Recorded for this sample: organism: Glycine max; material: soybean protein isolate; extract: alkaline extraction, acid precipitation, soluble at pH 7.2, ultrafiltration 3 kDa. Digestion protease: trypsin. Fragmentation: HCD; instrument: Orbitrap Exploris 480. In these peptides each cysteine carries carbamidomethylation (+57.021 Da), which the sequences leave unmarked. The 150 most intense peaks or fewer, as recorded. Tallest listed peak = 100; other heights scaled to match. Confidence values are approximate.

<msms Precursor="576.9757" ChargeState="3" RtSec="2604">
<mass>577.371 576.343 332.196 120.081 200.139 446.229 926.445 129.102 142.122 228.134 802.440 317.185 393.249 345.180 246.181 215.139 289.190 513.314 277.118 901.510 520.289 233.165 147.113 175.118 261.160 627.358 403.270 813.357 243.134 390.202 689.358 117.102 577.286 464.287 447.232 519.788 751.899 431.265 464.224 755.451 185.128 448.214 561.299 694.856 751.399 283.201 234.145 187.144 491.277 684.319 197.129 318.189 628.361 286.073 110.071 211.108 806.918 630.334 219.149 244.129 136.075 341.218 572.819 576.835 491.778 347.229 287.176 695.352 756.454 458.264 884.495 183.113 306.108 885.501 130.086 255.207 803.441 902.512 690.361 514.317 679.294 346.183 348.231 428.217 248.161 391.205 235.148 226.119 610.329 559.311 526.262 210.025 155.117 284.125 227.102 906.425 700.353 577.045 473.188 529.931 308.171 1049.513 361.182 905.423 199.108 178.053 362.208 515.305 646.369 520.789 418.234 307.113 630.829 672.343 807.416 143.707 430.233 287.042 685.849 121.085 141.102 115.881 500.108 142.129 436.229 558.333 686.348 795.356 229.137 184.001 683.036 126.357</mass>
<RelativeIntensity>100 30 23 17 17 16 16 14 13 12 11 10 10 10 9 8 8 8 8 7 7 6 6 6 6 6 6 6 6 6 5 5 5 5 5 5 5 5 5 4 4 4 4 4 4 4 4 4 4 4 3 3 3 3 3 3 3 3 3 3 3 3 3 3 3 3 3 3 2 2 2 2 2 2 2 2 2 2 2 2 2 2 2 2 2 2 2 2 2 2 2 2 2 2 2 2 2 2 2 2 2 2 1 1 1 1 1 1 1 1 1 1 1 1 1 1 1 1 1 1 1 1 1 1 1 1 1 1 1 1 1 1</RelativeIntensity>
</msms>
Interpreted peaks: 200.139 a2, 228.134 b2, 802.440 y7, 345.180 y6++, 901.510 y8, 175.118 y1, 689.358 y6, 751.899 y13++ isotope, 448.214 y4, 561.299 y5, 694.856 y12++, 751.399 y13++, 211.108 b2-NH3, 806.918 y14-NH3++, 630.334 y11++, 341.218 b3, 572.819 y10++, 695.352 y12++ isotope, 803.441 y7 isotope, 902.512 y8 isotope, 690.361 y6 isotope, 473.188 IEDD internal, 361.182 y3, 515.305 y9++, 630.829 y11++ isotope, 807.416 y14-NH3++ isotope, 685.849 y12-H2O++, 686.348 y12-H2O++ isotope, 229.137 b2 isotope
Proposed sequence: VQIEDDKVLQISGER
ID confidence: 0.99
Molecular formula: C73H125N21O27
Precursor error: -0.1 ppm
Cleavages seen: 12 of 14
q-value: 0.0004
Measured neutral mass: 1727.905 Da
Order not fixed by the main ion series: V1-Q2, G13-E14
Further peaks fit a co-eluting peptide: NILEASYDTK [z=2] - 147.113 y1, 248.161 y2, 684.319 y6, 813.357 y7, 906.425 b8, 926.445 y8